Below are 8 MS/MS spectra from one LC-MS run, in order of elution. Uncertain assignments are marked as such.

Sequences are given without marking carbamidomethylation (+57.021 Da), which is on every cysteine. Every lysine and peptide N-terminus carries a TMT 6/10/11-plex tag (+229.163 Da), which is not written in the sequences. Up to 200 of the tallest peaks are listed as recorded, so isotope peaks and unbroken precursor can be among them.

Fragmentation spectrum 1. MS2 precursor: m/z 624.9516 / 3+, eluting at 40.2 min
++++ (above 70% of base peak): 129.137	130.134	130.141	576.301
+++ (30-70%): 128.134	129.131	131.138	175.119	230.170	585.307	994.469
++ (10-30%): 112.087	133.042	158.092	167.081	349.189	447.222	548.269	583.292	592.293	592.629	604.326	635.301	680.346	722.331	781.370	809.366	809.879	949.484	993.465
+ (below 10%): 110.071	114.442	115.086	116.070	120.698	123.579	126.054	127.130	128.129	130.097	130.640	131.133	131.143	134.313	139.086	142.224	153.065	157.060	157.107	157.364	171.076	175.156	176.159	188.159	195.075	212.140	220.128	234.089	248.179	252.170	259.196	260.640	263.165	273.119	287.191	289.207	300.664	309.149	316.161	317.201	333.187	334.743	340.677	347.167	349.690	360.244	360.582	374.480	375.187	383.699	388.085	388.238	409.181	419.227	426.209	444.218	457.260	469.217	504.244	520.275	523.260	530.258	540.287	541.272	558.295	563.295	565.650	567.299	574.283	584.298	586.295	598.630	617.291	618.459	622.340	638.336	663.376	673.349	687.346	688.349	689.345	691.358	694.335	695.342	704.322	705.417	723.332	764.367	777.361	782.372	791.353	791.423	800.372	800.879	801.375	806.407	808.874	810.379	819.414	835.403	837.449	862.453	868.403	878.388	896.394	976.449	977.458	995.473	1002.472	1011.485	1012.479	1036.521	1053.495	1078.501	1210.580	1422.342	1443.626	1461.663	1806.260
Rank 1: GCTSSSSLS(ph)PPRGDR
ID confidence: very high
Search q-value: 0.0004
Taxon: Homo sapiens
Peak labels:
ion	m/z
reporter ion	129.14
reporter ion	130.13
reporter ion	130.14
reporter ion	129.13
y1	175.12
reporter ion	131.14
reporter ion	128.13
tag ion	230.17
y6++	349.19
parent-H3PO4+++	592.29
b6	809.37
parent-H3PO4+++ 13C	592.63
y5-NH3	583.29
b4	635.30
b3	548.27
Imm-R-NH3	112.09
b2	447.22
b5	722.33
Imm-C(cam)	133.04
y6-NH3	680.35
a6	781.37
y1-NH3	158.09
b7	896.39
a3	520.28
internal PRGD	426.21
b1	287.19
b14-H3PO4++	800.88
y3	347.17
internal PPRGD	523.26
internal SSSL	375.19
b9-H3PO4	1078.50
a7	868.40
a5	694.34
a2	419.23
b5-H2O	704.32
b6-H2O	791.35
b14-H3PO4++ 13C	801.38
y1-H2O	157.11
b3-H2O	530.26
reporter ion	131.14
y5++	300.66
y6++ 13C	349.69
a5 13C	695.34
reporter ion	131.13
b4-H2O	617.29
b7-H2O	878.39
b5 13C	723.33
y5-NH3 13C	584.30
reporter ion	128.13
a1	259.20
y6-NH3++	340.68
a6 13C	782.37
y2-NH3	273.12
reporter ion	127.13
y7-H3PO4++	383.70

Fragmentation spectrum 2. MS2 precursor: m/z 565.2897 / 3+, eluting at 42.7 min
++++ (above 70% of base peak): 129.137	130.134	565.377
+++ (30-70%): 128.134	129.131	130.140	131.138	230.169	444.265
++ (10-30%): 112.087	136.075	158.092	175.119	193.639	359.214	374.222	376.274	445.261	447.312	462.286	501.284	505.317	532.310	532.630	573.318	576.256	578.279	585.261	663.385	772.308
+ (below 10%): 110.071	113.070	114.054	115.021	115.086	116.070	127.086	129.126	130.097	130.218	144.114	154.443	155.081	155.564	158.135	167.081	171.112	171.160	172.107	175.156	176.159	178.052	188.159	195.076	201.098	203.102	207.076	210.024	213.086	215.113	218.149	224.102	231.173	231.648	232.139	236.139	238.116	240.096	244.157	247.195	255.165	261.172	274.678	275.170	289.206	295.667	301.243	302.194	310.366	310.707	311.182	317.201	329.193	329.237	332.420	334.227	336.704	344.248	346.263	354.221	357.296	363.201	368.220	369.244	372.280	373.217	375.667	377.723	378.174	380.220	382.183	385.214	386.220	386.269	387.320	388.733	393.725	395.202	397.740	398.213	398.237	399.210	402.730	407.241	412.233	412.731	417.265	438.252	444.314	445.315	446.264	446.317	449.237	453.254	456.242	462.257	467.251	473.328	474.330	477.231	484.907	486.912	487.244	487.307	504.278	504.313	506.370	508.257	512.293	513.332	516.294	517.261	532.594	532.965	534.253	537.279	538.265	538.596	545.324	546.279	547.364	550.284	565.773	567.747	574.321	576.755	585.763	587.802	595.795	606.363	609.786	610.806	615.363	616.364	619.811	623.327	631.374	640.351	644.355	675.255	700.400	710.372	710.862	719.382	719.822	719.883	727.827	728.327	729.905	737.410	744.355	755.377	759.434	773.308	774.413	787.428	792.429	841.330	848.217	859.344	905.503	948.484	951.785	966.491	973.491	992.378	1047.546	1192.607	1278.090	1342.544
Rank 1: RYVS(ph)SEGTEK
ID confidence: high
Other possibilities: RYVSS(ph)EGTEK - very low
The site of the modification is ambiguous.
Taxon: Homo sapiens
Peak labels (top candidate):
ion	m/z
reporter ion	129.14
reporter ion	130.13
reporter ion	131.14
reporter ion	130.14
reporter ion	129.13
reporter ion	128.13
tag ion	230.17
y1	376.27
y2	505.32
y4	663.39
Imm-Y	136.08
parent-H3PO4+++	532.63
b4-H3PO4++	359.21
Imm-R-NH3	112.09
b2-NH3	532.31
b1++	193.64
b6-H3PO4++	467.25
b3-NH3	631.37
b2++	275.17
b5-H3PO4++	402.73
b1	386.27
y3	606.36
y2-H2O	487.31
y7-H3PO4	948.48
parent-H3PO4+++ 13C	532.97
y5	792.43
y2-H2O++	244.16
reporter ion	129.13
y8-H3PO4	1047.55
tag ion 13C	231.17
b9-H3PO4++	610.81
y5-H2O	774.41

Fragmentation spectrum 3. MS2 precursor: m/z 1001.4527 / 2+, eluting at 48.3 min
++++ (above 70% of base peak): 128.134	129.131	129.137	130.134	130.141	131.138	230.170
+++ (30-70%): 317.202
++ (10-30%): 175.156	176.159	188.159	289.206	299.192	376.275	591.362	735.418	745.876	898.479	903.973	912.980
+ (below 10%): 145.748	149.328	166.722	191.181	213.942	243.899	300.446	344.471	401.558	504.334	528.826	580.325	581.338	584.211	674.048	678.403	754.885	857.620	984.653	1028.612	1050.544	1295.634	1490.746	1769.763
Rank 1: SPPS(ph)TGS(ph)TYGSSQK
ID confidence: very low
Other possibilities: SPPS(ph)T(ph)GSTYGSSQK - very low; SPPS(ph)TGST(ph)YGSSQK - very low; SPPST(ph)GS(ph)TYGSSQK - very low
The site of the modification is ambiguous.
Peak labels (top candidate):
ion	m/z
reporter ion	129.14
reporter ion	129.13
tag ion	230.17
reporter ion	130.14
reporter ion	130.13
reporter ion	128.13
reporter ion	131.14
b1	317.20
y1	376.28
a1	289.21
y5	735.42
y6	898.48
y3	591.36
y2	504.33
y4	678.40
b4-H3PO4	580.33

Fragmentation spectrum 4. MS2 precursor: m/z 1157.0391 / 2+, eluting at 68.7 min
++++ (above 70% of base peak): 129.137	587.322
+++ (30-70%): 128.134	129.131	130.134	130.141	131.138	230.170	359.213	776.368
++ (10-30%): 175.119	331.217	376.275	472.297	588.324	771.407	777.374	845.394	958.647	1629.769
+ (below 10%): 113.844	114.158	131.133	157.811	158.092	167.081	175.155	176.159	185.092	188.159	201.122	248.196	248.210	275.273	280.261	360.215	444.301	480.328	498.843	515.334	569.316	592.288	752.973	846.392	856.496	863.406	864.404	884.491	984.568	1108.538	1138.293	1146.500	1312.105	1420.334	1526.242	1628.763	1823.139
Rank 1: ELDPSLVSANDS(ph)PSGMQTR
ID confidence: moderate
Other possibilities: ELDPSLVS(ph)ANDSPSGMQTR - very low
The site of the modification is ambiguous.
Taxon: Homo sapiens
Peak labels (top candidate):
ion	m/z
b3	587.32
reporter ion	129.14
reporter ion	131.14
reporter ion	129.13
tag ion	230.17
reporter ion	130.13
reporter ion	130.14
b1	359.21
reporter ion	128.13
y7	776.37
b3 13C	588.32
a1	331.22
y16-H3PO4 13C	1629.77
y7 13C	777.37
b2	472.30
y8-H3PO4	845.39
y1	175.12
b5	771.41
b6	884.49
y16-H3PO4	1628.76
y5	592.29
a2	444.30
y8-H3PO4 13C	846.39
a6	856.50
internal PS-H2O	167.08
b1 13C	360.22
b3-H2O	569.32
internal SL	201.12
reporter ion	131.13
internal PS	185.09
y1-NH3	158.09

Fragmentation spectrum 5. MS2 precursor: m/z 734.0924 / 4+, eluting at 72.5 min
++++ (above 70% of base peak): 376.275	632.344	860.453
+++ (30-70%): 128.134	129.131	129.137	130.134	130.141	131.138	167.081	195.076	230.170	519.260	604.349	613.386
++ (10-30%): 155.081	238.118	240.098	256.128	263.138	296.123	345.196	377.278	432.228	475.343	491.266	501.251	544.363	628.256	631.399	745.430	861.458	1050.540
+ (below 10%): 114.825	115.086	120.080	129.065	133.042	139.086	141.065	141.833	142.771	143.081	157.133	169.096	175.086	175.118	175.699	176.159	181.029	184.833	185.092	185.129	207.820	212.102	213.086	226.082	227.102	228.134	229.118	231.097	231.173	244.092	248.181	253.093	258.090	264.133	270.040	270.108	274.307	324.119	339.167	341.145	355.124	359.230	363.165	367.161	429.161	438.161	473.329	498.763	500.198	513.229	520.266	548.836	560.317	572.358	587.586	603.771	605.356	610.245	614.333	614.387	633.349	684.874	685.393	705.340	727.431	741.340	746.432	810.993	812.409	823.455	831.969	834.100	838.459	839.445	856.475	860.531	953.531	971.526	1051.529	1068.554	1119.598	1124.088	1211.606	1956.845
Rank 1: DSSIIDPGTEQDLPS(ph)PENSS(ph)VK
ID confidence: high
Other possibilities: DSSIIDPGT(ph)EQDLPSPENSS(ph)VK - very low
The site of the modification is ambiguous.
Taxon: Homo sapiens
Peak labels (top candidate):
ion	m/z
b6	860.45
b4	632.34
y1	376.28
b3	519.26
reporter ion	129.14
reporter ion	130.13
tag ion	230.17
reporter ion	131.14
reporter ion	128.13
reporter ion	130.14
reporter ion	129.13
a4	604.35
b5	745.43
y2	475.34
b6 13C	861.46
y3-H3PO4	544.36
y4-H3PO4	631.40
internal PG	155.08
internal PGTEQD	628.26
b1	345.20
b2	432.23
internal PGT-H2O	238.12
b3-H2O	501.25
a3	491.27
internal PGT	256.13
y1 13C	377.28
internal PE	227.10
y8-NH3++	610.25
b4-H2O	614.33
internal PEN	341.15
b5 13C	746.43
internal ID	229.12
b4 13C	633.35
internal PGTEQ	513.23
internal QD	244.09
internal DP	213.09
b3 13C	520.27
internal DP-CO	185.09
internal TE	231.10
a4 13C	605.36
y7-H3PO4	971.53
internal DPG	270.11
tag ion 13C	231.17

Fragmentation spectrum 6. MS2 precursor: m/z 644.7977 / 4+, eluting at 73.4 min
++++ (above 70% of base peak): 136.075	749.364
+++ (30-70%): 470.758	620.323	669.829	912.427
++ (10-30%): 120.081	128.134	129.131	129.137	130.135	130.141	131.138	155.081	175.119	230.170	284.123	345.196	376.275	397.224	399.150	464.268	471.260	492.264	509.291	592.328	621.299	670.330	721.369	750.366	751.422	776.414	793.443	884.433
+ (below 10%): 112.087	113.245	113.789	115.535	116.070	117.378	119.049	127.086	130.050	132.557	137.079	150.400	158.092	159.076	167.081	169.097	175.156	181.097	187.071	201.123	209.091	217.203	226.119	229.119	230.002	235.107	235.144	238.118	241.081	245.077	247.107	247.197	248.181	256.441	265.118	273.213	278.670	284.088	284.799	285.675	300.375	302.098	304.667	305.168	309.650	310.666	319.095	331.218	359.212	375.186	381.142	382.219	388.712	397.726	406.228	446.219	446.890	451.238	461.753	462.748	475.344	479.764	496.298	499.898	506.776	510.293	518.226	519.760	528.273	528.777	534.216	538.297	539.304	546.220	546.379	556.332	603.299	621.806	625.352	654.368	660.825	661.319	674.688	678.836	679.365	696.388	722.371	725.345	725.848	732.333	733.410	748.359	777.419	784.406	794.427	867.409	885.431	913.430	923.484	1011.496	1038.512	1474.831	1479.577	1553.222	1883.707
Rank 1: DFQEYVEPGEDFPAS(ph)PQRR
ID confidence: very high
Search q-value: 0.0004
Taxon: Homo sapiens
Peak labels:
ion	m/z
b4	749.36
Imm-Y	136.08
y12-H3PO4++	669.83
b3	620.32
y8-H3PO4++	470.76
b5	912.43
b1	345.20
a4	721.37
b2	492.26
reporter ion	129.14
y1	175.12
b4 13C	750.37
y7-H3PO4++	397.22
y12-H3PO4++ 13C	670.33
internal PGED	399.15
reporter ion	131.14
y8-H3PO4++ 13C	471.26
reporter ion	129.13
reporter ion	130.14
tag ion	230.17
Imm-F	120.08
y11-H3PO4++	621.30
a3	592.33
internal PG	155.08
reporter ion	130.14
reporter ion	128.13
a2	464.27
internal EPG	284.12
y7-H3PO4	793.44
a5	884.43
y11-H3PO4++ 13C	621.81
b6	1011.50
b5 13C	913.43
internal GED	302.10
y4	556.33
internal GE	187.07
y4++	278.67
internal PGEDF	546.22
internal PG-CO	127.09
y9-H3PO4++	528.27
Imm-Y 13C	137.08
internal GE-CO	159.08
a4 13C	722.37
y6-H3PO4	696.39
y5-H3PO4	625.35
internal PQR	382.22
a5 13C	885.43
internal PA	169.10
b4-NH3	732.33
b3-NH3	603.30
y9-H3PO4++ 13C	528.78
y7-H3PO4++ 13C	397.73
internal VE-CO	201.12
internal VE	229.12
internal GED-H2O	284.09
y2	331.22
internal ED	245.08
Imm-R-NH3	112.09
y1-NH3	158.09
internal PQ	226.12

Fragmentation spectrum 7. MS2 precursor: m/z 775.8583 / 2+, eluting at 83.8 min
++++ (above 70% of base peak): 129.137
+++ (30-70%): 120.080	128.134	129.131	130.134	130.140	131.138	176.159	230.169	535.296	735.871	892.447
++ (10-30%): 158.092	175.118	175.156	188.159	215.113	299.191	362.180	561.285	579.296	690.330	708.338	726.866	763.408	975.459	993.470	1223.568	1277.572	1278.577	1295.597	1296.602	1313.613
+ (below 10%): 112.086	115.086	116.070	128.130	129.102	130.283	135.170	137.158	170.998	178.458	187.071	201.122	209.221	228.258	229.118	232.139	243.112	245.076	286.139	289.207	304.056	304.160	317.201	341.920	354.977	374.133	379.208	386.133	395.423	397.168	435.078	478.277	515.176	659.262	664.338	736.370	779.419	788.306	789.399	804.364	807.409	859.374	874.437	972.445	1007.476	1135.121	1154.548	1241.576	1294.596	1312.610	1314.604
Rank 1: S(ph)FDEVEGVFGR
ID confidence: very high
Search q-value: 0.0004
Taxon: Homo sapiens
Peak labels:
ion	m/z
reporter ion	129.14
reporter ion	128.13
reporter ion	130.13
reporter ion	130.14
tag ion	230.17
reporter ion	131.14
Imm-F	120.08
y8	892.45
reporter ion	129.13
y5	535.30
y1	175.12
parent-H3PO4++	726.87
y3-NH3	362.18
b4-H3PO4	690.33
b3-H3PO4	561.29
y7	763.41
b7-H3PO4	975.46
y1-NH3	158.09
y2-NH3	215.11
y9	1007.48
y3	379.21
b4	788.31
y6	664.34
b5-H3PO4	789.40
b1	397.17
y10	1154.55
y2	232.14
internal EV	229.12
y8-H2O	874.44
b3	659.26
internal EG	187.07
Imm-R-NH3	112.09
internal DE	245.08
internal VEG	286.14
reporter ion	128.13
internal EV-CO	201.12
y4	478.28

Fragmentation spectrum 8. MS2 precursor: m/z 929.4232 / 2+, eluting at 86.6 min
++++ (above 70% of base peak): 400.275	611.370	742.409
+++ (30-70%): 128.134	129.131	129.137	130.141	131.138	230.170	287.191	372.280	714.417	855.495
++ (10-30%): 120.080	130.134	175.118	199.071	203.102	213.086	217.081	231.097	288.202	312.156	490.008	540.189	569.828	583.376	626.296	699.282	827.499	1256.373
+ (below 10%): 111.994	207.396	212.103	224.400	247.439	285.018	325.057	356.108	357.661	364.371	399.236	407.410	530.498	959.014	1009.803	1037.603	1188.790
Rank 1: GIPNMLLS(ph)EEETES
ID confidence: moderate
Other possibilities: GIPNMLLSEEET(ph)ES - very low
The site of the modification is ambiguous.
Taxon: Homo sapiens
Peak labels (top candidate):
ion	m/z
b5	742.41
b2	400.28
b4	611.37
reporter ion	129.14
b6	855.50
reporter ion	129.13
a2	372.28
b1	287.19
reporter ion	131.14
tag ion	230.17
reporter ion	128.13
reporter ion	130.14
a5	714.42
internal ET	231.10
reporter ion	130.13
internal ET-CO	203.10
y2-H2O	217.08
a6	827.50
internal ET-H2O	213.09
a4	583.38
internal PN	212.10
b8-H3PO4	1037.60

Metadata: The material is from Homo sapiens. Recorded for this sample: material: biliary tract cancer cells; strain: KKU-055; time: 30 min; extract: Fe(III)-IMAC phosphopeptide enrichment. Digest: trypsin. Instrument of acquisition: Q Exactive.